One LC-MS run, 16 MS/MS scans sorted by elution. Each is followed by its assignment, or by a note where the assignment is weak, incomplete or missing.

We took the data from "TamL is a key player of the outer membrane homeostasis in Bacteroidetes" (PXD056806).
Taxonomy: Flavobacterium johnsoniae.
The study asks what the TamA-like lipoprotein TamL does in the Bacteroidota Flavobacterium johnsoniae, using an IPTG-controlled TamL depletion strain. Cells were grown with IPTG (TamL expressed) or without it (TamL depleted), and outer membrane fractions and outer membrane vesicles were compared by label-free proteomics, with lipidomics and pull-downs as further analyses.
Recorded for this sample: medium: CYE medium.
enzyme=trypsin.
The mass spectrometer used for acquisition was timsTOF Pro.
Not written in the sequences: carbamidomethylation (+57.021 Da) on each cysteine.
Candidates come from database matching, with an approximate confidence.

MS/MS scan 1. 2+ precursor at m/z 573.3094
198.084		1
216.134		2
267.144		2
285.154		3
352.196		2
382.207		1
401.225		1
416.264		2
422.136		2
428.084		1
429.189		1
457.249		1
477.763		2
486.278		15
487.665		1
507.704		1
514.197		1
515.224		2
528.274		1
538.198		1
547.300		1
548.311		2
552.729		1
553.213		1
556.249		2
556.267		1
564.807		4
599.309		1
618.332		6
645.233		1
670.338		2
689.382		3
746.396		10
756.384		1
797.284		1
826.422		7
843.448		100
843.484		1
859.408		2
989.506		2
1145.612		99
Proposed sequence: SSKPGAAMQIR
Confidence: 0.99
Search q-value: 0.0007
Protein match: TonB-linked outer membrane protein, SusC/RagA family (SAMN05444388_11739, A0A1M5VFT2)
Residues the ladder does not order: Q9-R11
Peak annotations:
216.13 → internal-SK
285.15 → b3-18
382.21 → b4-18
416.26 → y3
457.25 → b5
477.76 → y9-17^2
486.28 → y9^2
528.27 → b6
547.30 → y4
599.31 → b7
618.33 → y5
689.38 → y6
746.40 → y7
826.42 → y8-17
843.45 → y8
1145.61 → prec

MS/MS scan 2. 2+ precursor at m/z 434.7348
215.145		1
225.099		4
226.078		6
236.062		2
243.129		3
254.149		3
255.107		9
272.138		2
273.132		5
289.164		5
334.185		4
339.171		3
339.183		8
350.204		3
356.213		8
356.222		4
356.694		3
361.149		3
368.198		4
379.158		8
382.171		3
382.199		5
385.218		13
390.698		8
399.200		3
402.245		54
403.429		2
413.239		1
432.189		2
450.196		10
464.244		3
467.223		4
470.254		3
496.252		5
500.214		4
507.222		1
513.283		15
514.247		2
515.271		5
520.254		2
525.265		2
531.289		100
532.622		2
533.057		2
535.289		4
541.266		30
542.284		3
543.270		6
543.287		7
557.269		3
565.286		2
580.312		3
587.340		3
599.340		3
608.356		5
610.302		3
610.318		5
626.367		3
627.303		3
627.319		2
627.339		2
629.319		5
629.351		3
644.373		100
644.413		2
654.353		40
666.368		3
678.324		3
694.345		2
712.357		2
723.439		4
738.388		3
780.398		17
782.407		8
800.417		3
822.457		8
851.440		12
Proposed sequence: no reliable match

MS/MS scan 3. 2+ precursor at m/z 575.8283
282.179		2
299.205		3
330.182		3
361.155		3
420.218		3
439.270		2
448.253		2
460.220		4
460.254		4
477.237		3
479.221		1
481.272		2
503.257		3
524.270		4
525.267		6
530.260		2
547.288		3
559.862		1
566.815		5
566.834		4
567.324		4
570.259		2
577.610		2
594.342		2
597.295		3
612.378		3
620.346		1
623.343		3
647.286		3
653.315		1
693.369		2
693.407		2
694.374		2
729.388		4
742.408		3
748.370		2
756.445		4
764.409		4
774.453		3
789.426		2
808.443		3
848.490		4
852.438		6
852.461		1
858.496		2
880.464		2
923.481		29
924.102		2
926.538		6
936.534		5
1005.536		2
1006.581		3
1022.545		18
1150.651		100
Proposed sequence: KVAGTAVFTEK
Confidence: 0.99
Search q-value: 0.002
Protein match: Superoxide dismutase [Cu-Zn] (SAMN05444388_102317, A0A1M6XA51)
Residues the ladder does not order: G4-T5, T9-K11
Peak annotations:
282.18 → b3-17
299.21 → b3
439.27 → b5-18
503.26 → y10-17^2
524.27 → y4
566.82 → prec-18^2
567.32 → prec-17^2
623.34 → y5
694.37 → y6
756.45 → b8-18
774.45 → b8
852.44 → y8
923.48 → y9
1005.54 → y10-17
1022.55 → y10

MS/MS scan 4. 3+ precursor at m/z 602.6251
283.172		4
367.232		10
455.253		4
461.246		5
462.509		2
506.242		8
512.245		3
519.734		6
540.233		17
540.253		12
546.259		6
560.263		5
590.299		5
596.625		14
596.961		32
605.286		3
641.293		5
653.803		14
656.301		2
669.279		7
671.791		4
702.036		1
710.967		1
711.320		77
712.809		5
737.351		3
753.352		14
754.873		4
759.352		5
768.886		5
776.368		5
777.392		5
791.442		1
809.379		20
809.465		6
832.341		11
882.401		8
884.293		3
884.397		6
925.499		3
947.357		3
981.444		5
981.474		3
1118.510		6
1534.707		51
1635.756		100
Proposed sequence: GITIN(+0.98)TSHVEYETANR
Confidence: 0.99
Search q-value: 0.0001
Protein match: Elongation factor Tu (tuf, A5FIJ9)
Residues the ladder does not order: G1-I2, T6-S7, T13-A14, N15-R16
Peak annotations:
367.23 → b4-18
461.25 → y4
512.25 → y13^3
590.30 → y5
596.63 → prec-18^3
596.96 → prec-17^3
653.80 → y11^2
711.32 → y12^2
753.35 → y6
759.35 → b14^2
809.38 → y14-18^2
882.40 → y7
981.47 → y8
1118.51 → y9
1534.71 → y13
1635.76 → y14

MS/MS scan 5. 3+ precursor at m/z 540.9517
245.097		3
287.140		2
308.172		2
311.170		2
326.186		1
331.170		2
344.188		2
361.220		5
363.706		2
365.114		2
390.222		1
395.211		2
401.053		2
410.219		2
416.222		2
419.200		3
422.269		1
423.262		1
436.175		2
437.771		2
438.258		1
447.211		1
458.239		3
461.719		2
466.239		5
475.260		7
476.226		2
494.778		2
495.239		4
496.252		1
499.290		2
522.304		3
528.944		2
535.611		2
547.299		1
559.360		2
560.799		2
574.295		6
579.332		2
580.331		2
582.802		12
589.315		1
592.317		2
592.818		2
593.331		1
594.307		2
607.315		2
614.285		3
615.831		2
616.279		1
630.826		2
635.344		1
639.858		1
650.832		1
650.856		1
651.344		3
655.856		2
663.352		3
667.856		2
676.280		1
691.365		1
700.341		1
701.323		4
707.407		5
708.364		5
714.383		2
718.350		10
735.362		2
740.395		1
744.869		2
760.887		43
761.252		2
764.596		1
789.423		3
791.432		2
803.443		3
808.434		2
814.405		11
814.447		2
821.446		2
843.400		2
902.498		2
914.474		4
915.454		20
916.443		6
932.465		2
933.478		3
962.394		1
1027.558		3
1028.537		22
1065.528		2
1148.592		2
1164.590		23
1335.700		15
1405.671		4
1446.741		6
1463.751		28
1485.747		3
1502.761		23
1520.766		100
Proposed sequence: no confident match

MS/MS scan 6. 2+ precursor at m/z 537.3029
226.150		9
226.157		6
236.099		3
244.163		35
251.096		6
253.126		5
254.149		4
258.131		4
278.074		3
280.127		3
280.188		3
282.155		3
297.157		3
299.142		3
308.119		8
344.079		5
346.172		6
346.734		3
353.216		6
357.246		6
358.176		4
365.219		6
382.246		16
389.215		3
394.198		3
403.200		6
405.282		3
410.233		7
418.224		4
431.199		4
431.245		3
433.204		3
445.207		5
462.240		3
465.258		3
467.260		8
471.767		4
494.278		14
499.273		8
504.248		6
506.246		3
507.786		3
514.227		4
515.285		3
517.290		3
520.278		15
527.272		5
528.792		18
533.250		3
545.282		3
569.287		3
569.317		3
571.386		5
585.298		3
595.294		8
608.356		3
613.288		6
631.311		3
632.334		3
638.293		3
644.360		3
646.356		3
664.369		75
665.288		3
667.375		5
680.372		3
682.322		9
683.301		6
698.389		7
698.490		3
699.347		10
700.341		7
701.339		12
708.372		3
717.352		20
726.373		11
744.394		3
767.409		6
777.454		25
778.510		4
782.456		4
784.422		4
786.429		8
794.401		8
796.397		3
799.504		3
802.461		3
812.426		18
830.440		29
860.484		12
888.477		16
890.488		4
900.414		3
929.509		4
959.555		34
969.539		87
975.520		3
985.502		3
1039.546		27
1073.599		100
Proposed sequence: NVT(-18.01)LGYSLPK
Confidence: 0.90
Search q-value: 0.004
Residues the ladder does not order: Y6-S7, P9-K10
Peak annotations:
244.16 → y2
254.15 → internal-T(-18.01)LG
280.13 → b3-17
297.16 → b3
353.22 → internal-VT(-18.01)LG
357.25 → y3
382.25 → a4
410.23 → b4
467.26 → b5
471.77 → y9-17^2
528.79 → prec-17^2
613.29 → b6-17
646.36 → y6-18
664.37 → y6
699.35 → b7-18
700.34 → b7-17
717.35 → b7
777.45 → y7
812.43 → b8-18
830.44 → b8
860.48 → y8
959.56 → y9
1073.60 → prec

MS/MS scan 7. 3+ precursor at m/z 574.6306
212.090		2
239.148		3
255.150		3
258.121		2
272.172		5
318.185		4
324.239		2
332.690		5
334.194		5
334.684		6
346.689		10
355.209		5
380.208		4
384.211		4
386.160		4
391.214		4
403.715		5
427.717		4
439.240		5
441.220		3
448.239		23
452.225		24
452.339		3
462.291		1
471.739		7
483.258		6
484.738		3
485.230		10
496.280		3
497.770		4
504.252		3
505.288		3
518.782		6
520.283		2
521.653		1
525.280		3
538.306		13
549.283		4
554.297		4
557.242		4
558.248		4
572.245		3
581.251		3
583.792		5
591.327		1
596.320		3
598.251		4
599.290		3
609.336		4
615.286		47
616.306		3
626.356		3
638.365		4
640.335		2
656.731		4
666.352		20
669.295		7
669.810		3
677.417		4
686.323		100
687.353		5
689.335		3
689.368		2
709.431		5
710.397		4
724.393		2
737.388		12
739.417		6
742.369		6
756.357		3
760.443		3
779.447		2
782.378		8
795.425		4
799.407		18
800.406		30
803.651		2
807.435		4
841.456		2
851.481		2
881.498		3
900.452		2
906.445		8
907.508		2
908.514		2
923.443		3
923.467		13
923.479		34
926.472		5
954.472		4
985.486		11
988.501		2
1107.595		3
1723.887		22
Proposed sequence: QKIGE(-18.01)QAWIAYYNR
Confidence: 0.80
Peak annotations:
239.15 → b2-18
258.12 → internal-AW
452.23 → y3
484.74 → y7-17^2
518.78 → b9^2
520.28 → b5-18
538.31 → b5
554.30 → b10^2
598.25 → y4-17
615.29 → y4
666.35 → b6
669.30 → y5-17
686.32 → y5
737.39 → b7
782.38 → y6-17
799.41 → y6
906.45 → b8-17
923.48 → b8
985.49 → y7
1107.60 → b10

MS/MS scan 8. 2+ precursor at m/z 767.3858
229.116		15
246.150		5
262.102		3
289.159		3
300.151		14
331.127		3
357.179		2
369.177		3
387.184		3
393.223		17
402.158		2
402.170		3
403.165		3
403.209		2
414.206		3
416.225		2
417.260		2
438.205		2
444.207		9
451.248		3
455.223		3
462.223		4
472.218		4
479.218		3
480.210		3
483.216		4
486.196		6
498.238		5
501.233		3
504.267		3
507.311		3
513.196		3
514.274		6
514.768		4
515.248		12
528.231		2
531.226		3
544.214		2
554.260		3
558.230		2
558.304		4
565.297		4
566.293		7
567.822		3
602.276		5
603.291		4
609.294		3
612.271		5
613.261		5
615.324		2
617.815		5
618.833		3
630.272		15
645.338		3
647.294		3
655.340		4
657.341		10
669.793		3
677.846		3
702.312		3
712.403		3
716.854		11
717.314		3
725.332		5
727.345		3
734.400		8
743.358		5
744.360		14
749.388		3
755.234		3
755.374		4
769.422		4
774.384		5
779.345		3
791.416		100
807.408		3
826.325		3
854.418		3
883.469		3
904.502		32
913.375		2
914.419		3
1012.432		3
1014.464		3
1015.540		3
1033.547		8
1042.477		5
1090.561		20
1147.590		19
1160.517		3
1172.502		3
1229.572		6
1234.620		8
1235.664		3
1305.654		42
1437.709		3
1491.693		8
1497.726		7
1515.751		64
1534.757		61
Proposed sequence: VEASGGEIGNNLFAR
Confidence: 0.99
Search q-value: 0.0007
Residues the ladder does not order: V1-E2, N11-L12, F13-R15
Peak annotations:
229.12 → b2
300.15 → b3
331.13 → internal-SGGE
357.18 → internal-GGEI
369.18 → b4-18
387.18 → b4
393.22 → y3
444.21 → b5
483.22 → b6-18
501.23 → b6
565.30 → y11-18^2
602.28 → a7
609.29 → y12-17^2
612.27 → b7-18
617.82 → y12^2
630.27 → b7
725.33 → b8-18
734.40 → y6
743.36 → b8
774.38 → y7-17
791.42 → y7
904.50 → y8
914.42 → b10
1015.54 → y9-18
1033.55 → y9
1090.56 → y10
1147.59 → y11
1234.62 → y12
1305.65 → y13

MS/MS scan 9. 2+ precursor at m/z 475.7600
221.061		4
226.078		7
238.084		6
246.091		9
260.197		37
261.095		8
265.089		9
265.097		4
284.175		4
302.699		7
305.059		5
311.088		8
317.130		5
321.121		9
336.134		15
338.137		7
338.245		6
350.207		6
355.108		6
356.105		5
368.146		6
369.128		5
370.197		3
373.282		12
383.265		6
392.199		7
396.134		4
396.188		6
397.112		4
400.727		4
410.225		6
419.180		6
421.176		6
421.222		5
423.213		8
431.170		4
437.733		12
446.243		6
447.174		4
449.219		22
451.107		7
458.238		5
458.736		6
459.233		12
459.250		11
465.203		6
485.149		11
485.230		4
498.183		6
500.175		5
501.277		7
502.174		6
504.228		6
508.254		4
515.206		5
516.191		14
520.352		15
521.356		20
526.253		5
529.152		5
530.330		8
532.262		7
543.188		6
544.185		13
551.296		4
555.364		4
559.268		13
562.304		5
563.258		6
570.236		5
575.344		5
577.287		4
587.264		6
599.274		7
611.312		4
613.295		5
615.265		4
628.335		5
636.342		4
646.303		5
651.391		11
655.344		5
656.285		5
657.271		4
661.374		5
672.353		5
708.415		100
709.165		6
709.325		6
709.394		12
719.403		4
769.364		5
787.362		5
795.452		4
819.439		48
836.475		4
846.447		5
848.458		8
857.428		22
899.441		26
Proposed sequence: NQGMFILK
Confidence: 0.99
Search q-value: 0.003
Protein match: Lipocalin-like domain-containing protein (SAMN05444388_103242, A0A1M5KWN4)
Residues the ladder does not order: L7-K8
Peak annotations:
226.08 → b2-17
260.20 → y2
317.13 → internal-QGM
373.28 → y3
392.20 → internal-MFI
410.23 → y7-17^2
431.17 → b4
520.35 → y4
651.39 → y5
708.42 → y6
819.44 → y7-17
836.48 → y7

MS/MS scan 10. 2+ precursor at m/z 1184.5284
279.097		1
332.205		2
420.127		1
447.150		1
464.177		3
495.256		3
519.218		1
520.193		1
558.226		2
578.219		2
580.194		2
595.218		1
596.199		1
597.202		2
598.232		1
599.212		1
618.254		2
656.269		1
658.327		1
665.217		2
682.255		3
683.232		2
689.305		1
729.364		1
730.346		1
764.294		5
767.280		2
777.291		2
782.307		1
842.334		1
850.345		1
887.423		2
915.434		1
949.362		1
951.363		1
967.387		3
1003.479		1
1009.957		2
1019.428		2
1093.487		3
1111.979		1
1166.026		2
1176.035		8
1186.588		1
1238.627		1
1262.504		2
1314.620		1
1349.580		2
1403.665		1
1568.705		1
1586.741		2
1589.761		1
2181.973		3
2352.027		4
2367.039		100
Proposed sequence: ADYN(+0.98)MSVGQSELASGQAYYNAK
Confidence: 0.30
Peak annotations:
447.15 → b4-18
495.26 → y4
596.20 → b5
658.33 → y5
665.22 → b6-18
683.23 → b6
729.36 → y6
764.29 → b7-18
782.31 → b7
949.36 → b9-18
967.39 → b9
1009.96 → y19^2
1314.62 → y12
1349.58 → b13-18
1568.71 → y15-18
1586.74 → y15
2181.97 → y20

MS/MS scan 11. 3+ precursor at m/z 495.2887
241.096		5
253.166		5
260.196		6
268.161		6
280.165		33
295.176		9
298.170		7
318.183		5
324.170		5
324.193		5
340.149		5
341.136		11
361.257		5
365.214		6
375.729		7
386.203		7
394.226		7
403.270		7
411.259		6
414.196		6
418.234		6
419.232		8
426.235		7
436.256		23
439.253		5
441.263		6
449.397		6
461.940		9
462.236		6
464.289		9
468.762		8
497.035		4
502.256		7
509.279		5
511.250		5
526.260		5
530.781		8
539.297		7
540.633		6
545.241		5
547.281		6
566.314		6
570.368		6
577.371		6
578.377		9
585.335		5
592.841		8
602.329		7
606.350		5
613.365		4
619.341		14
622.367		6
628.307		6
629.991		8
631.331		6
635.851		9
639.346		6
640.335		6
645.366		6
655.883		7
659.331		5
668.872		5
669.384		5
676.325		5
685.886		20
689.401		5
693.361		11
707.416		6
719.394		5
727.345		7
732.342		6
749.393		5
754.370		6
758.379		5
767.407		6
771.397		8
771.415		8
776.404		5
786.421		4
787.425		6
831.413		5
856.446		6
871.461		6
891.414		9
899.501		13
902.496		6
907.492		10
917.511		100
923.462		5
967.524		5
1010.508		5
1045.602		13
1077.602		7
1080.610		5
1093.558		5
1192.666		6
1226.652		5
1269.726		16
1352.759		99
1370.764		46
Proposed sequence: IET(-18.01)LKPNEIGFLK
Confidence: 0.60
Alternative assignments: IE(-18.01)TLKPNEIGFLK (0.30)
Protein match: Peptidase family M1 (SAMN05444388_101750, A0A1M5H924)
Peak annotations (top candidate):
260.20 → y2
298.17 → a3
318.18 → internal-IGF
324.19 → b6-17^2
411.26 → a4
414.20 → internal-NEIG
439.25 → b4
464.29 → y4
511.25 → internal-PNEIG
530.78 → b10-17^2
539.30 → b10^2
577.37 → y5
669.38 → b12^2
685.89 → y12^2
899.50 → y8-18
907.49 → b8
917.51 → y8
1045.60 → y9
1077.60 → b10
1352.76 → y12-18
1370.76 → y12

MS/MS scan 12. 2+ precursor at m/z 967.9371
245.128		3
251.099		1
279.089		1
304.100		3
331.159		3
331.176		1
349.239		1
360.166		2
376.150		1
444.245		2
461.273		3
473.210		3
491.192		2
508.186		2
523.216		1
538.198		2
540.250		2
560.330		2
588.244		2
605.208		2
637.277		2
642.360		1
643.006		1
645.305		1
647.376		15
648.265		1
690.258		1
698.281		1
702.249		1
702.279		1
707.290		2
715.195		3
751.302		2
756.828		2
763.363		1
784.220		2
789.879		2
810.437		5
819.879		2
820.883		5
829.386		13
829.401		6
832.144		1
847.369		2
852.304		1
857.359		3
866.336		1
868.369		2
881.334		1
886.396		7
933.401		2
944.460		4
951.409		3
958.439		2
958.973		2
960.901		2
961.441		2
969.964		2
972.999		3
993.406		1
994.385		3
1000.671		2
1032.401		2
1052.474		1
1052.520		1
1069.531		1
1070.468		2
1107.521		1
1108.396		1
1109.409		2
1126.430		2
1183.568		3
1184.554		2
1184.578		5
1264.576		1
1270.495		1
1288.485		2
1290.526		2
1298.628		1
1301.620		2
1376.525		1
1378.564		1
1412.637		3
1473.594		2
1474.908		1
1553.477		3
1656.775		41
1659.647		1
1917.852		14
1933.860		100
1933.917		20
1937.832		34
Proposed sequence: YDPFNNN(+0.98)QMYSVNSIK
Confidence: 0.85
Alternative assignments: YDPFN(+0.98)NNQMYSVNSIK (0.05); YDPFNN(+0.98)NQMYSVNSIK (0.05)
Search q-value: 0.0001
Protein match: SusC-like TonB-dependent receptor (Fjoh_0403, A5FMY7)
Residues the ladder does not order: N13-K16
Peak annotations (top candidate):
251.10 → a2
376.15 → b3
444.25 → y4-17
461.27 → y4
473.21 → internal-PFNN
523.22 → b4
538.20 → internal-N(+0.98)QMY
560.33 → y5
647.38 → y6
751.30 → b6
810.44 → y7
819.88 → y14-18^2
866.34 → b7
886.40 → y15^2
994.39 → b8
1052.52 → y9-17
1069.53 → y9
1108.40 → b9-17
1109.41 → b9-17 iso1
1184.55 → y10
1270.50 → b10-18
1288.49 → b10
1298.63 → y11
1412.64 → y12
1656.78 → y14

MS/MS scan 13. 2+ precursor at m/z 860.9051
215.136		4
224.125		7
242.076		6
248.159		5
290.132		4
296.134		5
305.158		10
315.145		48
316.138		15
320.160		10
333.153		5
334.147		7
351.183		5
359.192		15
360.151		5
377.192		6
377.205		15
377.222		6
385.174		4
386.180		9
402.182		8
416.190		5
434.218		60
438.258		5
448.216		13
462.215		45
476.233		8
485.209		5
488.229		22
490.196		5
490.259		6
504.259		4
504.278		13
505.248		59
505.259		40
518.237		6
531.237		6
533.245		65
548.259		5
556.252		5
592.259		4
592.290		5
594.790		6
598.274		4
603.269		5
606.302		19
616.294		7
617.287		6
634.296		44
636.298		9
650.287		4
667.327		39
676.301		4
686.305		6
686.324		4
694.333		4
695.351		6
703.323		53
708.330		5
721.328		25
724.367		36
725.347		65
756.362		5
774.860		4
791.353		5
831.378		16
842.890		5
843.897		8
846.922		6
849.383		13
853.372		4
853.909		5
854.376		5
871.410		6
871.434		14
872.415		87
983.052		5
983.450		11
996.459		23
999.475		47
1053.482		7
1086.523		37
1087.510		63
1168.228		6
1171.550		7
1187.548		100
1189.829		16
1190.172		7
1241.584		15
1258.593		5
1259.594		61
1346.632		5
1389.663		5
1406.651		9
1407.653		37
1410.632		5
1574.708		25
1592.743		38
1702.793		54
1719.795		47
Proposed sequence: GAWFATSQFGYQQ(+0.98)TK
Confidence: 0.90
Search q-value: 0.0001
Residues the ladder does not order: G1-A2
Peak annotations:
248.16 → y2
315.15 → b3
320.16 → internal-FAT
359.19 → y3-18
377.21 → y3
434.22 → a4
462.22 → b4
476.23 → internal-AWFA
488.23 → y4-17
505.26 → y4
533.25 → b5
594.79 → y10^2
606.30 → a6
616.29 → b6-18
634.30 → b6
703.32 → b7-18
708.33 → y6-17
721.33 → b7
725.35 → y6
831.38 → b8-18
849.38 → b8
872.42 → y7
983.45 → y8-17
996.46 → b9
1053.48 → b10
1087.51 → y9
1171.55 → y10-17
1241.58 → y11-18
1259.59 → y11
1406.65 → y12
1574.71 → b14
1592.74 → y13

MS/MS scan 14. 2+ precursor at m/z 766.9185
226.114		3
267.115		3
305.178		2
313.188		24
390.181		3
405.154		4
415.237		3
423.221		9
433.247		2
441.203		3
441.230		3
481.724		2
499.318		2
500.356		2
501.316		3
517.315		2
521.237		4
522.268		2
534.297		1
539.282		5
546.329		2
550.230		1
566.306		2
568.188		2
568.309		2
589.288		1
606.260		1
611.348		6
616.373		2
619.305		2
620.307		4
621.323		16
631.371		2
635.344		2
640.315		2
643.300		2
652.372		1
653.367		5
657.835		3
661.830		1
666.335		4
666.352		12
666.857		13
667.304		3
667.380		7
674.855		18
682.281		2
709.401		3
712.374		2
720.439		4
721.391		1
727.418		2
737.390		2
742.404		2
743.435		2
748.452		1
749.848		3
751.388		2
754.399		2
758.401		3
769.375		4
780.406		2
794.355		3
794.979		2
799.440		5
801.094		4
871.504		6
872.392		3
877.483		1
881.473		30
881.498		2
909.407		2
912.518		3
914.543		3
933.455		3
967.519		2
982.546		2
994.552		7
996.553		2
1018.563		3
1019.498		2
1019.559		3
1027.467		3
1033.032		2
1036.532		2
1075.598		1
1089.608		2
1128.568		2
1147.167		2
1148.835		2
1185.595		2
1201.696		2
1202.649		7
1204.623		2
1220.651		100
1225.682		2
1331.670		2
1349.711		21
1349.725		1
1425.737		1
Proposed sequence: AIQPELLFSTQGTK
Confidence: 0.98
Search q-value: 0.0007
Protein match: Outer membrane protein beta-barrel domain-containing protein (Fjoh_0125, A5FNR0)
Residues the ladder does not order: A1-I2, P4-E5, L7-F8, G12-K14
Peak annotations:
305.18 → y3
313.19 → b3
415.24 → y4-18
433.25 → y4
534.30 → y5
539.28 → b5
621.32 → y6
635.34 → b6-17
652.37 → b6
666.35 → y12-17^2
666.86 → y12-17^2 iso1
674.86 → y12^2
758.40 → prec-17^2
881.47 → y8
912.52 → b8
994.55 → y9
1202.65 → y11-18
1220.65 → y11
1331.67 → y12-17

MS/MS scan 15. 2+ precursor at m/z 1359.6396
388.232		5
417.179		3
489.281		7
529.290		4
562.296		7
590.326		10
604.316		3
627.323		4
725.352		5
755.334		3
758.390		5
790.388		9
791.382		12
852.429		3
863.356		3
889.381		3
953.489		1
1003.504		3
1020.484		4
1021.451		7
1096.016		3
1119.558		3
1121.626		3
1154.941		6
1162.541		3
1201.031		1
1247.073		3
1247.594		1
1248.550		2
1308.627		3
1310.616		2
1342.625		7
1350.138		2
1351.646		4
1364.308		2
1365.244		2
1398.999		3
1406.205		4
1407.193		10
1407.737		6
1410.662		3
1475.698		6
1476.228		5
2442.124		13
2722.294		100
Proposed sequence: LYAQQWTEVQYPQ(+0.98)ETQYDLTGR
Confidence: 0.40
Peak annotations:
604.32 → b5
790.39 → b6
791.38 → y13-18^2
852.43 → y7
953.49 → y8
1020.48 → b8
1119.56 → b9
1247.59 → b10
1308.63 → y11
1410.66 → b11
2442.12 → y20

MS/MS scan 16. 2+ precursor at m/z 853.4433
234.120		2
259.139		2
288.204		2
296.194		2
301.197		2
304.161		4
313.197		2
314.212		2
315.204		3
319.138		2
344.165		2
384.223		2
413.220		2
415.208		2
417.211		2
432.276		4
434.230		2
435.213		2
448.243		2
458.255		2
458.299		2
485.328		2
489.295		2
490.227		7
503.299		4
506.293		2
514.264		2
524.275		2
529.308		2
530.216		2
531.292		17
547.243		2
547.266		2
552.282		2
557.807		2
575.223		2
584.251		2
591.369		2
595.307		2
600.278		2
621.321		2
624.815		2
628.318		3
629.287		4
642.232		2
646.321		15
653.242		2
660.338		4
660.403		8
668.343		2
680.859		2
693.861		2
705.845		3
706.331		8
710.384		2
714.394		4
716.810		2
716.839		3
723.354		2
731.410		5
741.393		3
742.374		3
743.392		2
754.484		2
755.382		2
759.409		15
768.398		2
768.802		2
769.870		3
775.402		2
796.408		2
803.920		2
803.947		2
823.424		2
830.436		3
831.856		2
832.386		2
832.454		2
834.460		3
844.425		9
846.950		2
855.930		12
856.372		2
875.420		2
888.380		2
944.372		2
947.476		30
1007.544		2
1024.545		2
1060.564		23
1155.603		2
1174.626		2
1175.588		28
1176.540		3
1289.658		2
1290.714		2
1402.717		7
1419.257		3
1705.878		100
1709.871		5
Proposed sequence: VGFNLDLN(+0.98)GDASTLLR
Confidence: 0.99
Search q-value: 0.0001
Protein match: TonB-dependent transporter Oar-like beta-barrel domain-containing protein (Fjoh_3841, A5FD66)
Residues the ladder does not order: N4-L5, G9-D10, A11-L14, L15-R16
Peak annotations:
288.20 → y2
304.16 → b3
319.14 → internal-GFN
490.23 → internal-FNLD
503.30 → a5
514.26 → b5-17
531.29 → b5
628.32 → b6-18
629.29 → b6-17
646.32 → b6
660.40 → y6
731.41 → a7
741.39 → b7-18
742.37 → b7-17
759.41 → b7
775.40 → y14^2
803.92 → y15^2
832.45 → y8
844.43 → prec-18^2
947.48 → y9
1060.56 → y10
1175.59 → y11
1402.72 → y13
1705.88 → prec